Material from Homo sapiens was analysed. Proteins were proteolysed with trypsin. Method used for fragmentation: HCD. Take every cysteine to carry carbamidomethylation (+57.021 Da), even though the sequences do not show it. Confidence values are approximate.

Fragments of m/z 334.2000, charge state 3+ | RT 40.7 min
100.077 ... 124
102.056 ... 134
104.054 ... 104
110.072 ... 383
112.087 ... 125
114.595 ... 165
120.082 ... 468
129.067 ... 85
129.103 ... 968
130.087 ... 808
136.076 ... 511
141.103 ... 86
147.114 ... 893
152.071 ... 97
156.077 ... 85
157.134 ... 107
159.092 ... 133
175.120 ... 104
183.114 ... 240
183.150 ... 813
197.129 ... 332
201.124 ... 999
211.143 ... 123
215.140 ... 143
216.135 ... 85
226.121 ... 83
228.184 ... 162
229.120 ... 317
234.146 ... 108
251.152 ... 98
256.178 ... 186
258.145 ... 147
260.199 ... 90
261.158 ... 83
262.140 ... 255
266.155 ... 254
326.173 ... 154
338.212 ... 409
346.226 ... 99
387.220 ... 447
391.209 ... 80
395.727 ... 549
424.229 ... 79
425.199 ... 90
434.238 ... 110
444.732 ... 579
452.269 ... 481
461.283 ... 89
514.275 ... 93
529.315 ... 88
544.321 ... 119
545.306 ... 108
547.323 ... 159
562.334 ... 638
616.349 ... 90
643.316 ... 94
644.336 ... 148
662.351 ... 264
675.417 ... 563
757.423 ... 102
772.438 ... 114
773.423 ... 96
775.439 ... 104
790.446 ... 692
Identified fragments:
112.087  immonium R-NH3
129.103  y1-H2O
130.087  y1-NH3
147.114  y1
183.150  a2
197.129  LT-H2O internal
201.124  LD-CO internal
211.143  b2
215.140  LT internal
216.135  y2-H2O
229.120  LD internal
234.146  y2
326.173  b3
338.212  y6++
395.727  y7++
452.269  y8++
461.283  y4
544.321  y5-H2O
545.306  y5-NH3
562.334  y5
675.417  y6
772.438  y7-H2O
773.423  y7-NH3
790.446  y7
Candidates, best first:
1. PLDLTRASK (very strong)
Elemental formula: C43H77N13O14
Calculated mass: 999.5713 Da
Backbone bonds with an ion: 7 of 8
Protein: Reelin (RELN, P78509)
Protein positions: 3321-3329
Measured neutral mass: 999.578 Da